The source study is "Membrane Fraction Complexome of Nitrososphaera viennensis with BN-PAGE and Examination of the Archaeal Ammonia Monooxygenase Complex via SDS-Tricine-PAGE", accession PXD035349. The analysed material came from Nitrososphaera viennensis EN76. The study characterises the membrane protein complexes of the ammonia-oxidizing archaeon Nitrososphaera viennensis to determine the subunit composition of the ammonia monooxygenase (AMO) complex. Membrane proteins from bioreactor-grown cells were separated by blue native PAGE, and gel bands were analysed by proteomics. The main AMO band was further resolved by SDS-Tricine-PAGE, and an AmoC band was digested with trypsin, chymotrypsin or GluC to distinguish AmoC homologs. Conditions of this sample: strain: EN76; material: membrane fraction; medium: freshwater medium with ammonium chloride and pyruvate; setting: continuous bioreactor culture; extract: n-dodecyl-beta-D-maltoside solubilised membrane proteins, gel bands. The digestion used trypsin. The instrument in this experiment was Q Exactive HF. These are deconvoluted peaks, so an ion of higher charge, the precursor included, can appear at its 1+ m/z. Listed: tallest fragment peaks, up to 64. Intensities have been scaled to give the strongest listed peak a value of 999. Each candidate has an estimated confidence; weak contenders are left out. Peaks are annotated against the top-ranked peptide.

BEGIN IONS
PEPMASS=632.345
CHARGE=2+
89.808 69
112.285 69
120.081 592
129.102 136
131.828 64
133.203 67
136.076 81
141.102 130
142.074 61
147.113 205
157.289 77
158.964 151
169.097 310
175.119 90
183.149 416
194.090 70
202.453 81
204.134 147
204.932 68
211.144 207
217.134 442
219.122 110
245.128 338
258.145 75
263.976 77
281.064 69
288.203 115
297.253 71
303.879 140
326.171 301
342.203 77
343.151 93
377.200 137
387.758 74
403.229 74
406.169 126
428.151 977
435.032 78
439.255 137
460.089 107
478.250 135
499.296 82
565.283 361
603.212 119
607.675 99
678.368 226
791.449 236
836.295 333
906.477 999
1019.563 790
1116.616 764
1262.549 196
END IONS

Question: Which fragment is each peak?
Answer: imm F 120.081, y1-18 129.102, y1 147.113, PL-28 internal 183.149, PL internal 211.144, a2 217.134, b2 245.128, y2-18 258.145, PLD internal 326.171, LDL internal 342.203, y3 377.200, PLDL internal 439.255, y4 478.250, y5 565.283, y6 678.368, y7 791.449, y8 906.477, y9 1019.563, y10 1116.616

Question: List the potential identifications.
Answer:
1. FPLDLLSTTEK | 0.99